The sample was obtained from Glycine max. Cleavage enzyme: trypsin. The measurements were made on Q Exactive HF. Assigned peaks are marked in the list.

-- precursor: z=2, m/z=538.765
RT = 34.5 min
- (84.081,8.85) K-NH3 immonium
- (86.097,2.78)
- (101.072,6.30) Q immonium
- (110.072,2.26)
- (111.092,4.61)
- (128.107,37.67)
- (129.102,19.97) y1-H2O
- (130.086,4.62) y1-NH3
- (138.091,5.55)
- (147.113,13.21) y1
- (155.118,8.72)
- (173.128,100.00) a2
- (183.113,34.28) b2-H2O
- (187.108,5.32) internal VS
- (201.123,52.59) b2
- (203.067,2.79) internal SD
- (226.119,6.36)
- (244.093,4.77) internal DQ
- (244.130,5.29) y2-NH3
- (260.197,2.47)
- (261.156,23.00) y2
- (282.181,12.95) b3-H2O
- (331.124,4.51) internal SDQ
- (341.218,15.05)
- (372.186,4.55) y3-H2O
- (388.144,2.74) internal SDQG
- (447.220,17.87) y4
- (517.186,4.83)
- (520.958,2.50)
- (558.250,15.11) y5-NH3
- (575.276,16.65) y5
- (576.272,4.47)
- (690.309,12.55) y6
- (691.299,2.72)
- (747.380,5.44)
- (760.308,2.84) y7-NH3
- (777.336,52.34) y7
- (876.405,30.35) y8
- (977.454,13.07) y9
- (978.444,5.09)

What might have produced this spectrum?
VTVSDQGENK
Confidence: high

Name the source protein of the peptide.
Dehydrin (LOC100816984, C6TAX7), residues 49 to 58.

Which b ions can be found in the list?
b2.

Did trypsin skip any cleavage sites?
Count: 0.